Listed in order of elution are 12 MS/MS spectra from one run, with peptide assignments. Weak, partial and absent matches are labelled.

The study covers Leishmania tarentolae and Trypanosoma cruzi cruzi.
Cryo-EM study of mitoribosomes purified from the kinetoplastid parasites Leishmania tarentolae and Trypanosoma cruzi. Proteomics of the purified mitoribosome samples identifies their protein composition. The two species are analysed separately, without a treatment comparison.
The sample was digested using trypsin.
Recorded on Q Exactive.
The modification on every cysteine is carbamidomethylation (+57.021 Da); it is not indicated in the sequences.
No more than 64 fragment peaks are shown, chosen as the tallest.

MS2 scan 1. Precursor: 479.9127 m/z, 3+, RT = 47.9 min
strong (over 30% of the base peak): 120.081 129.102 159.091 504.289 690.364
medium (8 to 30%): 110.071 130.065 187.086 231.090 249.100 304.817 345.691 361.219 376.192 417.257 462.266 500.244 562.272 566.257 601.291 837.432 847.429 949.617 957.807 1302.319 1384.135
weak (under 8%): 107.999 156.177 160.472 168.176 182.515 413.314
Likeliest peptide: KQQDTFWSNRK [almost certain]
Formula: C63H96N20O19
Fragment ions: 504.289 -> y4, 159.091 -> immonium W, 690.364 -> y5, 129.102 -> y1-H2O, 500.244 -> b4, 837.432 -> y6, 601.291 -> b5, 417.257 -> y3

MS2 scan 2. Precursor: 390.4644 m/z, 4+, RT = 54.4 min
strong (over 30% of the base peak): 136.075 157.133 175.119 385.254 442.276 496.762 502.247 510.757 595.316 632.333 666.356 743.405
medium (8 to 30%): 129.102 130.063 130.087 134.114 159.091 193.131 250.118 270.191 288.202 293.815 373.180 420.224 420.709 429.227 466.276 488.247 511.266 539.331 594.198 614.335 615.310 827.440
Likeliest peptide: RLEESKNYPGPIR [almost certain]
Formula: C68H111N21O21
Fragment ions: 385.254 -> y3, 136.075 -> immonium Y, 442.276 -> y4, 175.119 -> y1, 510.757 -> b8++, 743.405 -> b6, 502.247 -> b8-NH3++, 288.202 -> y2, 420.224 -> b7-H2O++, 193.131 -> y3++, 429.227 -> b7++, 270.191 -> b2, 420.709 -> b7-NH3++, 539.331 -> y5, 615.310 -> b5

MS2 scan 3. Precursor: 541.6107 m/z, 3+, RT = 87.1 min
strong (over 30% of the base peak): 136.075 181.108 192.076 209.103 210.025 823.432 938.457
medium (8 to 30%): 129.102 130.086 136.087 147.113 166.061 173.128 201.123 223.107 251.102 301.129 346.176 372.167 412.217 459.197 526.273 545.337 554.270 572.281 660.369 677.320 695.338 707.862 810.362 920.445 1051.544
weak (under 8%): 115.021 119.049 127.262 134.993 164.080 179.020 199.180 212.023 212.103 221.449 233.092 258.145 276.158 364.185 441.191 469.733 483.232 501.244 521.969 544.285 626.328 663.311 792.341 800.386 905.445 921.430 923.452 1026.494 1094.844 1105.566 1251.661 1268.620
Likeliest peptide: AHYSLIDYDRIEK [almost certain]
Formula: C73H111N19O23
Fragment ions: 209.103 -> b2, 938.457 -> y7, 136.075 -> immonium Y, 181.108 -> a2, 823.432 -> y6, 372.167 -> b3, 1051.544 -> y8, 130.086 -> y1-NH3, 554.270 -> b5-H2O, 346.176 -> YSL-H2O internal, 147.113 -> y1, 660.369 -> y5, 459.197 -> b4, 129.102 -> y1-H2O, 251.102 -> YS internal, 173.128 -> SL-CO internal, 572.281 -> b5, 301.129 -> HY internal, 526.273 -> y8++, 201.123 -> SL internal, 707.862 -> y11++, 412.217 -> y6++, 920.445 -> y7-H2O, 223.107 -> YS-CO internal, 545.337 -> y4, 441.191 -> b4-H2O, 544.285 -> a5, 469.733 -> y7++, 233.092 -> YS-H2O internal, 921.430 -> y7-NH3, 626.328 -> y10++, 1251.661 -> y10, 501.244 -> HYSL internal, 258.145 -> y2-H2O, 364.185 -> YSL internal, 800.386 -> b7, 276.158 -> y2

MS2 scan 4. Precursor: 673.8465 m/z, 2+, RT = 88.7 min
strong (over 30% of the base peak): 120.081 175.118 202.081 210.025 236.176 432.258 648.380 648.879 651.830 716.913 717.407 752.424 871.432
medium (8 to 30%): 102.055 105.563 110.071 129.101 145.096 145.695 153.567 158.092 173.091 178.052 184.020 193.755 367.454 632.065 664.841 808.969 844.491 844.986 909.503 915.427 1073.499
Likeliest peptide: TAFRFYESAVR [almost certain]
Formula: C62H91N17O17
Fragment ions: 175.118 -> y1, 120.081 -> immonium F, 432.258 -> y4, 871.432 -> y7, 664.841 -> precursor-H2O++, 1073.499 -> b9, 158.092 -> y1-NH3, 915.427 -> b7, 173.091 -> b2, 102.055 -> immonium E, 145.096 -> a2

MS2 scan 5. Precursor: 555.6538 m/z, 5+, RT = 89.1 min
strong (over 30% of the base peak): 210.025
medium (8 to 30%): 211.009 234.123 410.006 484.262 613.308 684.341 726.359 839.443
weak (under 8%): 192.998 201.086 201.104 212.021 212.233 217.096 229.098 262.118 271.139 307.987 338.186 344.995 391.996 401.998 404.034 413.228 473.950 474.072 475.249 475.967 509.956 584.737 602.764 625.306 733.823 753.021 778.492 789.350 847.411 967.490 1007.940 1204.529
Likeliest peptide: NFAEGGAISYHHAQSPMEYAEATHR [highly likely]
Formula: C120H172N36O39S
Fragment ions: 234.123 -> a2, 684.341 -> y6, 613.308 -> y5, 484.262 -> y4, 847.411 -> b9, 262.118 -> b2, 413.228 -> y3, 733.823 -> b14-NH3++, 602.764 -> y10++, 1007.940 -> y17++, 1204.529 -> y10

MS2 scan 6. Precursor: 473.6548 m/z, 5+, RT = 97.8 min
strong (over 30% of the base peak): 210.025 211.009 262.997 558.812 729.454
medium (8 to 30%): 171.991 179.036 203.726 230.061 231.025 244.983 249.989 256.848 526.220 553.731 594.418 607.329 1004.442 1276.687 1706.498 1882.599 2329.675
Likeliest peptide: VRHVDPSTNELCNLDLVKVR [about even]
Fragment ions: 558.812 -> y9++, 729.454 -> y6, 607.329 -> b5

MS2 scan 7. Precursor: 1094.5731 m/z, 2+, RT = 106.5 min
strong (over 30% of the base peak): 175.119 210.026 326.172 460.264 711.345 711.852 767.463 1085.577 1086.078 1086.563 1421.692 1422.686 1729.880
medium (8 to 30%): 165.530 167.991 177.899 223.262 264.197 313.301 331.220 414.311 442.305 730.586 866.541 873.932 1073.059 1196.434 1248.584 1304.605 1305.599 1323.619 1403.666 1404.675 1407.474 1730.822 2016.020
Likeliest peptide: KVTLPLDVPAPYTSMDERR [highly likely]
Formula: C96H158N26O30S | Protein match: Uncharacterized protein (C3747_22g313, A0A2V2X822) | Species: Trypanosoma cruzi
Fragment ions: 1086.078 -> precursor-NH3++, 767.463 -> b7, 1422.686 -> y12 M+1, 1421.692 -> y12, 175.119 -> y1, 711.852 -> y12++ M+1, 1085.577 -> precursor-H2O++, 711.345 -> y12++, 460.264 -> y3, 326.172 -> PLD internal, 1305.599 -> y11-NH3, 1404.675 -> y12-NH3, 873.932 -> y15++, 1403.666 -> y12-H2O, 1304.605 -> y11-H2O, 442.305 -> b4, 866.541 -> b8, 414.311 -> a4, 331.220 -> y2

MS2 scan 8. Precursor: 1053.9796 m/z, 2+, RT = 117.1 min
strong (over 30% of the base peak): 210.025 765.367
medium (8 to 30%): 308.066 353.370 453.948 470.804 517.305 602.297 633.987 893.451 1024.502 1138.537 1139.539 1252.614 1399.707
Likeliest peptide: SCGFEQFLNMKYGNQQR [highly likely]
Formula: C90H135N27O28S2
Fragment ions: 765.367 -> y6, 1139.539 -> y9 M+1, 1138.537 -> y9, 893.451 -> y7, 602.297 -> y5, 1024.502 -> y8

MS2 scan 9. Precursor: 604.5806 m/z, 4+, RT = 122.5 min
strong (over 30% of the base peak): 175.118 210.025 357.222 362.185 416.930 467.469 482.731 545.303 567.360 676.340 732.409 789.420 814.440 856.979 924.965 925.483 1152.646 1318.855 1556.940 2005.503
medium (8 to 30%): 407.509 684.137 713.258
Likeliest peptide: RVTPLPAYRPPQSYLMGLAER [highly likely]
Formula: C109H175N31O29S
Fragment ions: 545.303 -> y5, 676.340 -> y6, 567.360 -> b5, 175.118 -> y1, 924.965 -> y16++, 357.222 -> b3, 732.409 -> b13++, 789.420 -> y7

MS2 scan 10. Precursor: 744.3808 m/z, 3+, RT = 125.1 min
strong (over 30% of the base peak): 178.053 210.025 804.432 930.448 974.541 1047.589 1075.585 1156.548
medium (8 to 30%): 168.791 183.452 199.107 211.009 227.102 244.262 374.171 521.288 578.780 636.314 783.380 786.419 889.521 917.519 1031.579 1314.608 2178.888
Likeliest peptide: RIAFQTSLGTPEFFDMSKR [highly likely]
Formula: C100H155N27O29S
Fragment ions: 1156.548 -> y9, 1075.585 -> b10, 930.448 -> y7, 804.432 -> b7, 1047.589 -> a10, 974.541 -> b9, 521.288 -> y4, 783.380 -> y6, 917.519 -> b8, 636.314 -> y5, 1314.608 -> y11, 578.780 -> y9++, 227.102 -> PE internal, 199.107 -> TP internal, 889.521 -> a8, 786.419 -> b7-H2O, 374.171 -> PEF internal

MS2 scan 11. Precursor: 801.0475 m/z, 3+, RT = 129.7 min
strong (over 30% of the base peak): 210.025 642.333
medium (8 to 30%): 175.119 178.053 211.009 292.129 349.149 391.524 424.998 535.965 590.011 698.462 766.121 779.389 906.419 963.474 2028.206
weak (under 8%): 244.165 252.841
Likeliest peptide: NAYQITEQGVEELM[Oxidation]HPPSWR [highly likely]
Formula: C105H157N29O34S
Fragment ions: 642.333 -> y5, 906.419 -> y15++, 779.389 -> y6, 349.149 -> b3, 175.119 -> y1

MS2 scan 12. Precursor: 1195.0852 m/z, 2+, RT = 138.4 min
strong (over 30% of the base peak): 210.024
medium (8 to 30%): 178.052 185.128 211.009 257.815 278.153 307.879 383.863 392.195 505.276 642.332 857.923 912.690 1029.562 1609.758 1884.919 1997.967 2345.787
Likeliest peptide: LAIFDDVVRSCGFEQFLNMK [highly likely]
Formula: C107H165N27O31S2 | Protein match: Putative 2-oxoglutarate dehydrogenase subunit (C3747_9g293, A0A2V2XGN7) | Species: Trypanosoma cruzi
Fragment ions: 392.195 -> y3, 278.153 -> y2, 1884.919 -> b16, 505.276 -> y4, 1609.758 -> b14, 1997.967 -> b17, 857.923 -> y14++, 1029.562 -> b9, 185.128 -> b2